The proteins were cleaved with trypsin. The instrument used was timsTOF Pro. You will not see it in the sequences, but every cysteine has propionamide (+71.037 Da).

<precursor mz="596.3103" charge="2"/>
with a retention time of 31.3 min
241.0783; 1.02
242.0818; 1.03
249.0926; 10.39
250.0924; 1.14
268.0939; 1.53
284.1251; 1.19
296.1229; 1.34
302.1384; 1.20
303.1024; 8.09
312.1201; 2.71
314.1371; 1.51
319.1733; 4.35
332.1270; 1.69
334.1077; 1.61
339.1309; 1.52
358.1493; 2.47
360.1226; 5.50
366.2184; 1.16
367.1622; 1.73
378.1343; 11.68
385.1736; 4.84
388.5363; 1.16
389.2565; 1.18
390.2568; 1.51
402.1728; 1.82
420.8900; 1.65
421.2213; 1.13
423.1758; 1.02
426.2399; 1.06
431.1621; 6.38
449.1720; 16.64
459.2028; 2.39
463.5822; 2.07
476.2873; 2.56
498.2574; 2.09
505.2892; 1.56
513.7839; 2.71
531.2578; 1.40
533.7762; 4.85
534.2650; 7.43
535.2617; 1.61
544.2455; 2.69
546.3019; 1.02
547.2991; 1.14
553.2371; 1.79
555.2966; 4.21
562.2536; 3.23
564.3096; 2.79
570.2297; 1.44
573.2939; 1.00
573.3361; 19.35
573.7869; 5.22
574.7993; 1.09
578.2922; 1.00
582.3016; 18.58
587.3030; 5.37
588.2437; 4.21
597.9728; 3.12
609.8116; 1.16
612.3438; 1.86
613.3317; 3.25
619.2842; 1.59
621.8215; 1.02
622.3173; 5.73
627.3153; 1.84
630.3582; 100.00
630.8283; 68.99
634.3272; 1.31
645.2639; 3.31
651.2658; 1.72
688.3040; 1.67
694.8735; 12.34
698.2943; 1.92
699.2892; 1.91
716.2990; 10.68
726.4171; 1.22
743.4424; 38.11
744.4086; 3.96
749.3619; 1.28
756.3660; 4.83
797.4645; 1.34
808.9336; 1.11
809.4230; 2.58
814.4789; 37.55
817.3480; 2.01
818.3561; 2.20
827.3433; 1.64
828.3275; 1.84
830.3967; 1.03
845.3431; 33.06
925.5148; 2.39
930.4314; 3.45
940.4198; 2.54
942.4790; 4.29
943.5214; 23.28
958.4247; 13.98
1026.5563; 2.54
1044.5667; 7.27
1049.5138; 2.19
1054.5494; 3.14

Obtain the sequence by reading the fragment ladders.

With a charge of 2+, the precursor at m/z 596.3103 amounts to 1190.606 Da as a neutral molecule.

y ladder from the C-terminus, baseline water + proton = 19.018:
y? 389.2565: +370.2387 = a gap (residues unknown)
y? 476.2873: +87.0308 = S
y? 573.3361: +97.0488 = P
y? 630.3582: +57.0221 = G
y? 743.4424: +113.0842 = L/I
y? 814.4789: +71.0365 = A
y? 943.5214: +129.0425 = E
y? 1044.5667: +101.0453 = T
MH+ exceeds the last y ion by 147.05, corresponding to M(+15.99)

Reading from the N-terminal end, the b series starts at a proton (1.007):
b2 249.0926: +248.0853 = possibly M(+15.99) + T
b3 378.1343: +129.0417 = E
b4 449.1720: +71.0377 = A
b5 562.2536: +113.0816 = L/I
b6 619.2842: +57.0306 = G

Together the steps give M[Oxidation]TEALGPS[gap 370.2387], with each open stretch written as its mass. Any L could be I.

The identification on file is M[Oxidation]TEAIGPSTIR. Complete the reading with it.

Gap 370.2387 -> TIR (370.233)
Calculated mass 1190.597 Da; observed 1190.606 Da.

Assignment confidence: confident
Ion assignments:
630.3582 → y6
743.4424 → y7
814.4789 → y8
943.5214 → y9
573.3361 → y5
449.1720 → b4
378.1343 → b3
249.0926 → b2
1044.5667 → y10
431.1621 → b4-H2O
360.1226 → b3-H2O
587.3030 → prec-H2O^2+
385.1736 → b4-CH4SO
613.3317 → y6-NH3
562.2536 → b5
564.3096 → prec-CH4SO^2+
513.7839 → y10-H2O^2+
544.2455 → b5-H2O
476.2873 → y4
1026.5563 → y10-H2O
925.5148 → y9-H2O
498.2574 → b5-CH4SO
612.3438 → y6-H2O
619.2842 → b6
314.1371 → b3-CH4SO
797.4645 → y8-NH3
726.4171 → y7-NH3
389.2565 → y3